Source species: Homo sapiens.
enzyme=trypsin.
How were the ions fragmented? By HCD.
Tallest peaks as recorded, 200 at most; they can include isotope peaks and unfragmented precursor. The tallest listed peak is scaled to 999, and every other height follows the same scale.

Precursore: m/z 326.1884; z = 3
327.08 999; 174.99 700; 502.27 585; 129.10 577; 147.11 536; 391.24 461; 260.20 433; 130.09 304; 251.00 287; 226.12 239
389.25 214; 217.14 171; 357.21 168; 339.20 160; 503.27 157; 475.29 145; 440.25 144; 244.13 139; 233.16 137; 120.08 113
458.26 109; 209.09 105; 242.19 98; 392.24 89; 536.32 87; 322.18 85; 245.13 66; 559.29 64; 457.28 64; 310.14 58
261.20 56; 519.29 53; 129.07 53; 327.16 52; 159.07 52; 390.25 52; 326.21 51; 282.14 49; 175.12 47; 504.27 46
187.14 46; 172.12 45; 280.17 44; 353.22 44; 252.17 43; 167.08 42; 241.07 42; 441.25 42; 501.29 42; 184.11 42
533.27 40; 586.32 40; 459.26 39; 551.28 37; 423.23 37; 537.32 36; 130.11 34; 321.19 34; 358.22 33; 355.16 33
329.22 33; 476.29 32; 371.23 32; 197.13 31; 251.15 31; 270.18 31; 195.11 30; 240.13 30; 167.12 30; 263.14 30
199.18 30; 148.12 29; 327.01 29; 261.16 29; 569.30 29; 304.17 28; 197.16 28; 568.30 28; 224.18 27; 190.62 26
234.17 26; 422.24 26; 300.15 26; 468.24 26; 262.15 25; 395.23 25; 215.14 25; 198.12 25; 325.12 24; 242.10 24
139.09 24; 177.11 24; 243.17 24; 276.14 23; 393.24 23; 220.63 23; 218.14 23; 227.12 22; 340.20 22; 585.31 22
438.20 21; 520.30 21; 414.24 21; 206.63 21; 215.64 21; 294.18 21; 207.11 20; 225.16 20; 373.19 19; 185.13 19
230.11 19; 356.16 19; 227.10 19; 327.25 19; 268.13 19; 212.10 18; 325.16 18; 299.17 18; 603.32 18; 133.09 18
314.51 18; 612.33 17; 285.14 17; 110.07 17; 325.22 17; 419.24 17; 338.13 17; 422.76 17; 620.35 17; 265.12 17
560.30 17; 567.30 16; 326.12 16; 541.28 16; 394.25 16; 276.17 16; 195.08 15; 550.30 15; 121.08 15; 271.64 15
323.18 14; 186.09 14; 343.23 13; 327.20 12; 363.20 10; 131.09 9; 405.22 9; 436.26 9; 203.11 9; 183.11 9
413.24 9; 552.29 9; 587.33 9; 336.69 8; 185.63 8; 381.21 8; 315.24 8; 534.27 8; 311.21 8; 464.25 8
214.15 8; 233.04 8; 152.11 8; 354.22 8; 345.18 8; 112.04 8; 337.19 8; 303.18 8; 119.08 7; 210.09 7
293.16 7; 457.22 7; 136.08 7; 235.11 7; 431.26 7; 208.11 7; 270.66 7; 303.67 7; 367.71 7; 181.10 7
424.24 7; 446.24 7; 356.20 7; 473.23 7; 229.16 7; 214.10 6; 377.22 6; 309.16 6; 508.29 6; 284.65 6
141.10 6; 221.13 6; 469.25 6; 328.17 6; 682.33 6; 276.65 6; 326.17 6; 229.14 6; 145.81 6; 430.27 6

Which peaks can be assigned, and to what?
  502.27 y4-NH3
  129.10 y1-H2O
  147.11 y1
  391.24 y3
  260.20 y2
  130.09 y1-NH3
  226.12 b2-H2O
  217.14 int ML-CO
  357.21 b3
  339.20 b3-H2O
  503.27 y4-NH3 iso1
  440.25 b4-H2O
  244.13 b2
  458.26 b4
  242.19 y2-H2O
  392.24 y3 iso1
  245.13 int ML
  261.20 y2 iso1
  519.29 y4
  504.27 y4-NH3 iso2
  187.14 int LT-CO
  441.25 b4-H2O iso1
  501.29 y4-H2O
  586.32 b5
  459.26 b4 iso1
  130.11 y1-H2O iso1
  358.22 b3 iso1
  329.22 a3
  197.13 int LT-H2O
  148.12 y1 iso1
  568.30 b5-H2O
  215.14 int LT
  243.17 y2-NH3
  220.63 b4-H2O++
  218.14 int ML-CO iso1
  227.12 b2-H2O iso1
  520.30 y4 iso1
  373.19 int QML
  230.11 int TQ
  227.10 b2-NH3
  212.10 int TQ-H2O
  603.32 y5-NH3
  422.76 y7-NH3++
  620.35 y5
  343.23 int KLT
  131.09 y1-NH3 iso1
  431.26 y7++
  284.65 b5-H2O++
  221.13 b4-H2O++ iso1
  430.27 a4

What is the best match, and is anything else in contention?
DKLTQMLK, high, 99%

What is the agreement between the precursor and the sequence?
The m/z should be 326.1880 in theory, so the error is +1.1 ppm.

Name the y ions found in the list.
y1, y2, y3, y4, y5 and y7.